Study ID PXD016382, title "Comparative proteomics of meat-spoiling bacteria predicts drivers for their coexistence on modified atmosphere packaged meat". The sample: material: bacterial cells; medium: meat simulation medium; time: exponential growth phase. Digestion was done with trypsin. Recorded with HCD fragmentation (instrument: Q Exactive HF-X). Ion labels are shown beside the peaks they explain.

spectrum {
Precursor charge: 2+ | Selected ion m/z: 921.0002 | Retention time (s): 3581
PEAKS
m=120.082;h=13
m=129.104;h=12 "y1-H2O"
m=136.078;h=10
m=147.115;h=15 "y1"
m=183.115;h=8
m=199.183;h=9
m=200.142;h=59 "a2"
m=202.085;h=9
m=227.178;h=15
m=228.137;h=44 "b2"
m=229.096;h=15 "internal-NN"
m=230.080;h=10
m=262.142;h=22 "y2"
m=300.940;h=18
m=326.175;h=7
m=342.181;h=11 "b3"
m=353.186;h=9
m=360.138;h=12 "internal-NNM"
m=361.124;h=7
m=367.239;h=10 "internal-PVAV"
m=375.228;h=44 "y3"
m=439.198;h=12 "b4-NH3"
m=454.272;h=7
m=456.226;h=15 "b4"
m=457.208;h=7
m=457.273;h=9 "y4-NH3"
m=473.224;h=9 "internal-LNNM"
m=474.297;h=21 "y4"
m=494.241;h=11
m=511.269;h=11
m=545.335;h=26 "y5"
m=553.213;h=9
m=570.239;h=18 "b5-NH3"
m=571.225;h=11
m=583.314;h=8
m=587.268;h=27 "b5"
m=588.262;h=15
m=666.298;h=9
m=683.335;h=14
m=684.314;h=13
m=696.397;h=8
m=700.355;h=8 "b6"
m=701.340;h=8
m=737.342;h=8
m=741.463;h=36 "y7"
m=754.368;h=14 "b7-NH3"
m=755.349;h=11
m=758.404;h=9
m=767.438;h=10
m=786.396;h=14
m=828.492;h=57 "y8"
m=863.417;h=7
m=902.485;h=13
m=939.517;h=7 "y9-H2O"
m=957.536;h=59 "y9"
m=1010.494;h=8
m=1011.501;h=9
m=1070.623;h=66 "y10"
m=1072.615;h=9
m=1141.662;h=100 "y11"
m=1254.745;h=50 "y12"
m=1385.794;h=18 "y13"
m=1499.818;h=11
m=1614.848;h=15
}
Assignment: NLNNMLALESPVAVIDK
Chance of being right: 90%
Other candidates: none
Chemical formula: C80H137N21O26S; Calculated mass: 1839.9764 Da; Precursor mass error: +5.1 ppm; Explained intensity: 68%; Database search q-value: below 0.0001; Order taken from the database: N1-L2, P11-V12